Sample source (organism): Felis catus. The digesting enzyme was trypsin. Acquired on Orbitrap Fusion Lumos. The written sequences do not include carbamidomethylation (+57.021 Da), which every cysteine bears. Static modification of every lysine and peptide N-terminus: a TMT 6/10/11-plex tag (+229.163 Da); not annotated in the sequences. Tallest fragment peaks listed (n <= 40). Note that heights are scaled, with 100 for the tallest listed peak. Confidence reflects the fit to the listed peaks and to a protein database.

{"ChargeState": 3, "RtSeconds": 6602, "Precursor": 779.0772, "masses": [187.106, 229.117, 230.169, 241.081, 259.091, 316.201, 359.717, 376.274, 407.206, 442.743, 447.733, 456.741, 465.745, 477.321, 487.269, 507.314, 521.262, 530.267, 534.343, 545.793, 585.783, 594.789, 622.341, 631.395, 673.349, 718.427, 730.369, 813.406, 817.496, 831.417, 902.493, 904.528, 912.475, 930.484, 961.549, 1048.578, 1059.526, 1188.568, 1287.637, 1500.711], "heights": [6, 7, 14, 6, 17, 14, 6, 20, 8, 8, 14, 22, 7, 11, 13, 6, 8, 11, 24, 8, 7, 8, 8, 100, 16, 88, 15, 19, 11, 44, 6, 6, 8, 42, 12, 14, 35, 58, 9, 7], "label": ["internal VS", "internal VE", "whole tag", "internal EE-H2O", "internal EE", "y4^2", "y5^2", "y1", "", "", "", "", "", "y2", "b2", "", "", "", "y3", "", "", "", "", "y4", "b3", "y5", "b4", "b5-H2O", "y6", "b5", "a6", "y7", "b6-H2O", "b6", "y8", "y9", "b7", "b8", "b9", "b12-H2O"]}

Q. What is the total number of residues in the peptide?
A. Number of residues: 18.

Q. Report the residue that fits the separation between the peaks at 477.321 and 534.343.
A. Observed difference: 57.022. Matching residue: glycine (G). Residue mass: 57.021.

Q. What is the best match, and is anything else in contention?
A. QEWGTVEEVSGSVSPGTK
Certainty: very high
Other possibilities: none in contention

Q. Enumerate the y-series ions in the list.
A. y1, y2, y3, y4, y5, y6, y7, y8 and y9.

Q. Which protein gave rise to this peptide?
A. Fibrinogen alpha chain (FGA, A0ABI7Z0H7), residues 452 to 469.